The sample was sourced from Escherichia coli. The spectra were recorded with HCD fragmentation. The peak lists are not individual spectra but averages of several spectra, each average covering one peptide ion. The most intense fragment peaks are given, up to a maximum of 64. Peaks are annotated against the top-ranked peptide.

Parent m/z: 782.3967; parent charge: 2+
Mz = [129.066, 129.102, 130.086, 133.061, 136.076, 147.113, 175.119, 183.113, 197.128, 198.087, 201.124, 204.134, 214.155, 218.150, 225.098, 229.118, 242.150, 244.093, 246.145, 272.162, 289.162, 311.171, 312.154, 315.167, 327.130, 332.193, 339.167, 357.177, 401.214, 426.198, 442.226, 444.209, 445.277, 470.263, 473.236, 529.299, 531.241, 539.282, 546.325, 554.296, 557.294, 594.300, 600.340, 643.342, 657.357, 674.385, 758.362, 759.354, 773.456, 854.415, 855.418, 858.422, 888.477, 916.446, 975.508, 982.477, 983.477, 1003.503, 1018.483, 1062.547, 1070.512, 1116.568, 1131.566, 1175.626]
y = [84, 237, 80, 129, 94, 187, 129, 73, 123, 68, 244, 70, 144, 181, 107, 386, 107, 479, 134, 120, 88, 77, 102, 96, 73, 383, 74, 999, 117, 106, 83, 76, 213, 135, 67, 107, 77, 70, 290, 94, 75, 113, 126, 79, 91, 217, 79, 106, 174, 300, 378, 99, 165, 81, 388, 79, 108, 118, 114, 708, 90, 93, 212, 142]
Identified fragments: 147.113 y1, 218.150 y2, 332.193 y3, 445.277 y4, 546.325 y5, 674.385 y6, 773.456 y7, 888.477 y8, 975.508 y9, 1062.547 y10, 229.118 b2, 357.177 b3, 129.102 y1-H2O, 130.086 y1-NH3, 315.167 y3-NH3, 529.299 y5-NH3, 657.357 y6-NH3, 339.167 b3-H2O, 201.124 a2, 244.093 internal-DQ, 444.209 internal-DVQT
Ranked matches:
1. IDQL[Dioxidation]SSDVQTLNAK | 99%
Mods: dioxidation on L4 | Formula: C64H110N18O27 | Monoisotopic mass: 1562.7788 Da | Bonds covered: 12 of 13 | Order taken from the database: I1-D2